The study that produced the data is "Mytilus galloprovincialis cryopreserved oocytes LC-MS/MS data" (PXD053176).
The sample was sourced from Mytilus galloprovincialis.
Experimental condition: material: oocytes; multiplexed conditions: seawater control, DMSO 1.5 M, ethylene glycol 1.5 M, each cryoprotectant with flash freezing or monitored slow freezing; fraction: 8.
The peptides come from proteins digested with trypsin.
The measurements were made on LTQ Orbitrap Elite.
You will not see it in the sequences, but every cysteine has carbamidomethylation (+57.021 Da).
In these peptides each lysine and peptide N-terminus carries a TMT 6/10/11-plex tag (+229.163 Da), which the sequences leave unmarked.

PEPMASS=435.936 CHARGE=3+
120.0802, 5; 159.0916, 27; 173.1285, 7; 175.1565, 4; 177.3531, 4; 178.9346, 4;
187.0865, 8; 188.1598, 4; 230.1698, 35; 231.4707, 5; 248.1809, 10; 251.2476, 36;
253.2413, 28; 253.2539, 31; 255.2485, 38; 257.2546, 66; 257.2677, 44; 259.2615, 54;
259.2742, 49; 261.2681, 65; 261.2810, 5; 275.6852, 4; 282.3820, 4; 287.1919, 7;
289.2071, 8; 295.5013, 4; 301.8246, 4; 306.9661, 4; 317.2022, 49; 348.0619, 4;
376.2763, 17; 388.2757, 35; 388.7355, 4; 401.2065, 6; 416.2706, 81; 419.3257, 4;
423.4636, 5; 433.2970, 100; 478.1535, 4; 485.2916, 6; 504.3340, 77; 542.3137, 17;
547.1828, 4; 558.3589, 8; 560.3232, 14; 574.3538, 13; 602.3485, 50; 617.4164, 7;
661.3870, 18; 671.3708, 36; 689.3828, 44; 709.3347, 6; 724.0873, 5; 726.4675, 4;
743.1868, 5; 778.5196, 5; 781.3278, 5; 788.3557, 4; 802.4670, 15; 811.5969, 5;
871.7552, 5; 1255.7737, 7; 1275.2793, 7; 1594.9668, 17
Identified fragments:
| m/z | ion |
|---|---|
| 376.28 | y1 |
| 433.30 | y2 |
| 504.33 | y3 |
| 617.42 | y4 |
| 317.20 | b1 |
| 416.27 | b2 |
| 602.35 | b3 |
| 689.38 | b4 |
| 802.47 | b5 |
| 671.37 | b4-18 |
| 289.21 | a1 |
| 388.28 | a2 |
| 574.35 | a3 |
| 661.39 | a4 |
| 159.09 | imm W |
| 230.17 | tag ion |
Best candidate: SVWSLAGK, 99%
Calculated mass: 1304.7858 Da; Backbone bonds with an ion: 7 of 7; Species: Mytilus galloprovincialis; Neutral mass: 1304.786 Da; Residues the ladder does not order: none